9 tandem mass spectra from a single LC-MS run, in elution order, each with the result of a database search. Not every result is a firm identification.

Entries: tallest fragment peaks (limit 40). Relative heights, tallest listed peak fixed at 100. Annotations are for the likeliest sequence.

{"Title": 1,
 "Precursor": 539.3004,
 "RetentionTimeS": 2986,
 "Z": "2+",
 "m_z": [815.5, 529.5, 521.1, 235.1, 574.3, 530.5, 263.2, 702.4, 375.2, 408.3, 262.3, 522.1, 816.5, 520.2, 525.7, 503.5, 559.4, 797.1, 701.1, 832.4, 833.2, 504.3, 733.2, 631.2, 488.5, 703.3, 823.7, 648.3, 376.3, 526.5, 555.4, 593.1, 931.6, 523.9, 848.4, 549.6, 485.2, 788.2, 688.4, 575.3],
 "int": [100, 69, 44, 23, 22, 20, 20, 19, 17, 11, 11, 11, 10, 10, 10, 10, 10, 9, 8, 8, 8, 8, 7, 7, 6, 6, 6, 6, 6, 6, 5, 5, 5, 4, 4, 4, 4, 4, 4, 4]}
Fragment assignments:
| m/z | ion |
|---|---|
| 262.3 | y2 +DK |
| 375.2 | y3 +I |
| 503.5 | y4 +Q |
| 574.3 | y5 +A |
| 702.4 | y6 +Q |
| 815.5 | y7 +L |
| 408.3 | y7^2 |
| 263.2 | b2 +YV |
| 504.3 | b4 +LQ |
| 575.3 | b5 +A |
| 703.3 | b6 +Q |
| 816.5 | b7 +I |
| 931.6 | b8 +D |
| 485.2 | y4-H2O |
| 235.1 | a2 |
Assignment: YVLQAQIDK - near certain
Theoretical neutral mass: 1076.5866 Da | Intensity explained: 49% | Bond coverage: 7 of 8 | Residues the ladder does not order: Y1-V2

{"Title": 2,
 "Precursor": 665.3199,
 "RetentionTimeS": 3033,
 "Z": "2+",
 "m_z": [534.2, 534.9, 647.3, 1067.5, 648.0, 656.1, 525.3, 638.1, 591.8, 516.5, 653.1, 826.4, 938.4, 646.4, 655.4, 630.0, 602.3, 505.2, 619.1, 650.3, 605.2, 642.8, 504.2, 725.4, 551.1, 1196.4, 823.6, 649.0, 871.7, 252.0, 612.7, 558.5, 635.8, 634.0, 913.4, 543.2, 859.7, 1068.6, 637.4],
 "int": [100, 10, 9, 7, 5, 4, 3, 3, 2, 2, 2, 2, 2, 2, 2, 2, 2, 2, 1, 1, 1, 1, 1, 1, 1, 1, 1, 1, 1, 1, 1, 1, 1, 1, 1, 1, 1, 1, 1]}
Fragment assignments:
| m/z | ion |
|---|---|
| 826.4 | y8 |
| 1067.5 | y11 +PGS |
| 534.2 | y11^2 |
| 591.8 | y12^2 +D |
| 938.4 | b9 |
| 525.3 | y11-H2O^2 |
| 1068.6 | y11 isotope |
Assignment: FDPGSTGYISTGK - near certain
Theoretical neutral mass: 1328.6248 Da | Intensity explained: 64% | Bond coverage: 4 of 12 | Residues the ladder does not order: P3-S5, T6-I9, S10-K13

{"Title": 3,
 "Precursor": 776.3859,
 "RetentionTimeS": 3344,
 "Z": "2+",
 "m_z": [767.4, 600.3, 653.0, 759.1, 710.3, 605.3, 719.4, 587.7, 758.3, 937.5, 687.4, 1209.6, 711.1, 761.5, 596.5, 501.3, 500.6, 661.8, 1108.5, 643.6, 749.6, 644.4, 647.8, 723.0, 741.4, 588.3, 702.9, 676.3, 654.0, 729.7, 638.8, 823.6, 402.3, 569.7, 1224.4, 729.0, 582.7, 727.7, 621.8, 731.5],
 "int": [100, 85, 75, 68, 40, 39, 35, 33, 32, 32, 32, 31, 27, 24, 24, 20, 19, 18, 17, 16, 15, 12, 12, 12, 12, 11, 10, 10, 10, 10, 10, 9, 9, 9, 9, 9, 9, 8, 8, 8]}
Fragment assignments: nothing assigned
Assignment: no peptide assigned

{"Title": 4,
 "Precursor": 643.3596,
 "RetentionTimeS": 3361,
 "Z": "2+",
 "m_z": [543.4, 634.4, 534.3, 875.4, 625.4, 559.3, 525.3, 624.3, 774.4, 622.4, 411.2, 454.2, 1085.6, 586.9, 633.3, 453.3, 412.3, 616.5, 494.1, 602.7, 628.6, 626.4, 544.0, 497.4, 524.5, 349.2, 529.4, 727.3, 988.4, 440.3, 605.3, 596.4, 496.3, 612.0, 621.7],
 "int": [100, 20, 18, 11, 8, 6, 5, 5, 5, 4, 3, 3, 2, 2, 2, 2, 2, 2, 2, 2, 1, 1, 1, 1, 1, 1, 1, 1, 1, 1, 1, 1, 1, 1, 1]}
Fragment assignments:
| m/z | ion |
|---|---|
| 559.3 | y5 |
| 774.4 | y7 +QS |
| 875.4 | y8 +T |
| 1085.6 | y10 +PL |
| 543.4 | y10^2 |
| 586.9 | y11^2 +S |
| 411.2 | b4 |
| 534.3 | y10-H2O^2 |
| 622.4 | b6-H2O |
| 634.4 | parent-H2O^2 |
Assignment: LSPLTQSPLSSR - near certain
Theoretical neutral mass: 1284.7038 Da | Intensity explained: 77% | Bond coverage: 5 of 11 | Residues the ladder does not order: P3-L4, Q6-S7, P8-R12

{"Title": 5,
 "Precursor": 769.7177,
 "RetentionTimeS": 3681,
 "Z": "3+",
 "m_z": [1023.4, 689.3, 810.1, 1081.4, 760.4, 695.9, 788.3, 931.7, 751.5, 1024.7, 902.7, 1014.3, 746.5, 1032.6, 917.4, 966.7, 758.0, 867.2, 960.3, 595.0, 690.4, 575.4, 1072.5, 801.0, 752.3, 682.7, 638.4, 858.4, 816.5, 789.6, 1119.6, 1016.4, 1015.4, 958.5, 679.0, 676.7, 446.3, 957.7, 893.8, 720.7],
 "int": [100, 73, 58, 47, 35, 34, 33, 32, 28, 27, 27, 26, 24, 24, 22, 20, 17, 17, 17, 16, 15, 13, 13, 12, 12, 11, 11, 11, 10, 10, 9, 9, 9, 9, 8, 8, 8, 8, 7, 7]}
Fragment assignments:
| m/z | ion |
|---|---|
| 446.3 | y4 |
| 689.3 | y6 +NE |
| 788.3 | y7 +V |
| 917.4 | y8 +E |
| 1032.6 | y9 +D |
| 1119.6 | y10 +S |
| 746.5 | y13^2 +DKE |
| 902.7 | y16^2 +AQI |
| 966.7 | y17^2 +Q |
| 1023.4 | y18^2 +L |
| 682.7 | y18^3 |
| 816.5 | b7 |
| 595.0 | b10^2 +DKE |
| 638.4 | b11^2 +S |
| 695.9 | b12^2 +D |
| 760.4 | b13^2 +E |
| 810.1 | b14^2 +V |
| 960.3 | b17^2 +NEG |
| 1024.7 | b18^2 +E |
| 1081.4 | b19^2 +L |
| 957.7 | y17-H2O^2 |
| 751.5 | b13-H2O^2 |
| 801.0 | b14-H2O^2 |
| 575.4 | y5 or b5 |
| 867.2 | y15^2 or b15^2 |
| 931.7 | b16^2 or b8 |
| 690.4 | y6 isotope |
Assignment: YVLQAQIDKESDEVNEGELK - near certain
Theoretical neutral mass: 2306.1278 Da | Intensity explained: 83% | Bond coverage: 13 of 19 | Residues the ladder does not order: Y1-V2, A5-I7, D8-E10, N15-E16

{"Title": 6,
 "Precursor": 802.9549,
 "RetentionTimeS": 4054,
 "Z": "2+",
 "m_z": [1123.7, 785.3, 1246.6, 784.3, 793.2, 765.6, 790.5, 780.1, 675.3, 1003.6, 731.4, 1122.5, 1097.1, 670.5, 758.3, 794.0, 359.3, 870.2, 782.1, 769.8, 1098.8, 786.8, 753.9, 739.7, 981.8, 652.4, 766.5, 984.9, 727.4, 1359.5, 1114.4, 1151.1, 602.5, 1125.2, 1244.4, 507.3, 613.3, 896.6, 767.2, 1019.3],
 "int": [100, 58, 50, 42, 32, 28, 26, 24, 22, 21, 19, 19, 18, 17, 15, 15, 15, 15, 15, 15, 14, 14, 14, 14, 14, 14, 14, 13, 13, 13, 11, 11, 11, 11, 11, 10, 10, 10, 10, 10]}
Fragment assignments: nothing assigned
Assignment: unknown

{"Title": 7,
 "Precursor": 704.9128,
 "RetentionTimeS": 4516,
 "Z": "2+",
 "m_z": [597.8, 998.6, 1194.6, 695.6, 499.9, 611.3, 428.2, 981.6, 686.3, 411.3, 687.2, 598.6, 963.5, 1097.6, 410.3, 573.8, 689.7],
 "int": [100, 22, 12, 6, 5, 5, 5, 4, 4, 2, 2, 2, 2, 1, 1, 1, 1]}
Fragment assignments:
| m/z | ion |
|---|---|
| 428.2 | y4 |
| 998.6 | y9 |
| 499.9 | y9^2 |
| 1097.6 | y10 +V |
| 1194.6 | y11 +P |
| 597.8 | y11^2 |
| 410.3 | y4-H2O |
| 963.5 | b9-H2O |
Assignment: TLPVPFNLVPSPK - very likely
Theoretical neutral mass: 1407.8126 Da | Intensity explained: 85% | Bond coverage: 4 of 12 | Residues the ladder does not order: T1-L2, P5-V9, P10-K13

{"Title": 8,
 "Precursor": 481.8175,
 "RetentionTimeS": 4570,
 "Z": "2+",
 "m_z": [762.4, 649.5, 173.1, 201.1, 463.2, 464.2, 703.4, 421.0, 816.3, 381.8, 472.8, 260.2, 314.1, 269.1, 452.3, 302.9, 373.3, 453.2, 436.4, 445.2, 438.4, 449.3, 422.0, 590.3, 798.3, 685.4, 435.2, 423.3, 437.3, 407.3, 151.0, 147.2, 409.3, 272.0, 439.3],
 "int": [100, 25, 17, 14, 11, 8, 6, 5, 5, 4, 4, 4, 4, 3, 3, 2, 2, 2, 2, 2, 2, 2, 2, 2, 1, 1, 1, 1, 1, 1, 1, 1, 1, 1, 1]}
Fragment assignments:
| m/z | ion |
|---|---|
| 260.2 | y2 +LK |
| 373.3 | y3 +L |
| 649.5 | y5 +YL |
| 762.4 | y6 +L |
| 381.8 | y6^2 |
| 201.1 | b2 +SL |
| 314.1 | b3 +L |
| 703.4 | b6 +YLL |
| 173.1 | a2 |
| 472.8 | parent-H2O^2 |
Assignment: SLLYLLLK - near certain
Theoretical neutral mass: 961.6212 Da | Intensity explained: 74% | Bond coverage: 4 of 7 | Residues the ladder does not order: S1-L2, Y4-L5, L7-K8

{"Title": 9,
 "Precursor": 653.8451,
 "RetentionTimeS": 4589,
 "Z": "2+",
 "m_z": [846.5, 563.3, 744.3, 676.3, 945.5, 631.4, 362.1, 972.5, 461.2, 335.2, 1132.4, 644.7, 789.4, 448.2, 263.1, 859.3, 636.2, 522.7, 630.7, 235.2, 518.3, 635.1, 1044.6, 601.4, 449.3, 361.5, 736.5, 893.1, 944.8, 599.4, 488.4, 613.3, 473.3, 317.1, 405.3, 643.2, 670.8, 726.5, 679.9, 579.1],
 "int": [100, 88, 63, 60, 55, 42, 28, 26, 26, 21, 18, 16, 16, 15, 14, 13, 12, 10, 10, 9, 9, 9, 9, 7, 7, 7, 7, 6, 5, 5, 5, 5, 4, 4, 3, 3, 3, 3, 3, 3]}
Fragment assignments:
| m/z | ion |
|---|---|
| 335.2 | y2 +C[+57.0215]R |
| 448.2 | y3 +L |
| 563.3 | y4 +D |
| 676.3 | y5 +L |
| 789.4 | y6 +L |
| 846.5 | y7 +G |
| 945.5 | y8 +V |
| 473.3 | y8^2 |
| 1044.6 | y9 +V |
| 522.7 | y9^2 |
| 263.1 | b2 +DF |
| 362.1 | b3 +V |
| 461.2 | b4 +V |
| 518.3 | b5 +G |
| 631.4 | b6 +L |
| 744.3 | b7 +L |
| 859.3 | b8 +D |
| 972.5 | b9 +L |
| 1132.4 | b10 +C[+57.0215] |
| 317.1 | y2-H2O |
| 613.3 | b6-H2O |
| 726.5 | b7-H2O |
| 235.2 | a2 |
| 644.7 | parent-H2O^2 |
Assignment: DFVVGLLDLC[+57.0215]R - near certain
Theoretical neutral mass: 1305.6751 Da | Intensity explained: 87% | Bond coverage: 9 of 10 | Residues the ladder does not order: D1-F2

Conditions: Species listed for the study: Mus musculus and Rattus norvegicus. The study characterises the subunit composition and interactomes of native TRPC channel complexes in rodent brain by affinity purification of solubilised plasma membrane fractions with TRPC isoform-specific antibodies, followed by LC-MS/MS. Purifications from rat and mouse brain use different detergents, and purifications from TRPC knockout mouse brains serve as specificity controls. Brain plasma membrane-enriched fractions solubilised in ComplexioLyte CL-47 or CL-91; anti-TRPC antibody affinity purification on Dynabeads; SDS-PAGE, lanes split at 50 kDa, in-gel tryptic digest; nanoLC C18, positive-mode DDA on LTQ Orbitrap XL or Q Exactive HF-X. Conditions of this sample: material: brain plasma membrane-enriched fraction; genotype: wild type; extract: solubilised in ComplexioLyte CL-91. enzyme=trypsin. The fragment scans are low resolution (about ±0.5 m/z).